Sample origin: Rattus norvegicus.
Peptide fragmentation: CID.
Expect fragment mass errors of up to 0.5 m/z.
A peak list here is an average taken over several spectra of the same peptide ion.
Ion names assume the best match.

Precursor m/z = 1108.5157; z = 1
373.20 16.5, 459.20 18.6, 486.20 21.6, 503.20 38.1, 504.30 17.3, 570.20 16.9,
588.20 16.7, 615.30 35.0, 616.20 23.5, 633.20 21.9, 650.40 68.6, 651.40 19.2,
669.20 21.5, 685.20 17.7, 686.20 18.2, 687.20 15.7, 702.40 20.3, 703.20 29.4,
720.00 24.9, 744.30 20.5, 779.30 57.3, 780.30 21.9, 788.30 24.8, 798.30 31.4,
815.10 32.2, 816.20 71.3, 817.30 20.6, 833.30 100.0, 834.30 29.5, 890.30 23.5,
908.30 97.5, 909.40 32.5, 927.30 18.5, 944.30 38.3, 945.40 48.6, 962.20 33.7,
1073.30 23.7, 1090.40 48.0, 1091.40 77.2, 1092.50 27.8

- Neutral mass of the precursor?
  1107.508 Da; that is (m/z − 1.00728) times 1.

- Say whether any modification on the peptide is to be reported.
  Modifications to report: none.

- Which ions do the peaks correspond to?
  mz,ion
503.20,y4
650.40,y5
779.30,y6
908.30,y7
459.20,b4
833.30,b7
962.20,b8
486.20,y4-NH3
633.20,y5-NH3
890.30,y7-H2O
588.20,b5-H2O
815.10,b7-H2O
944.30,b8-H2O
1090.40,p-H2O
1091.40,p-NH3
504.30,y4 iso1
651.40,y5 iso1
780.30,y6 iso1
834.30,b7 iso1
909.40,y7 iso1

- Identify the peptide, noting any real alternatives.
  {"AEEEFNIEK": 0.99}

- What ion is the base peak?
  The peak at m/z 833.30 is assigned to b7, which represents the first 7 residues (AEEEFNI), charge 1+.

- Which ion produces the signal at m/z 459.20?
  The ion b4 gives the peak at m/z 459.20; it corresponds to the first 4 residues (AEEE), charge 1+.

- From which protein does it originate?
  V-type proton ATPase subunit E 1 (Atp6v1e1, Q6PCU2), residues 34 to 42.

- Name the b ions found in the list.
  b4, b7 and b8.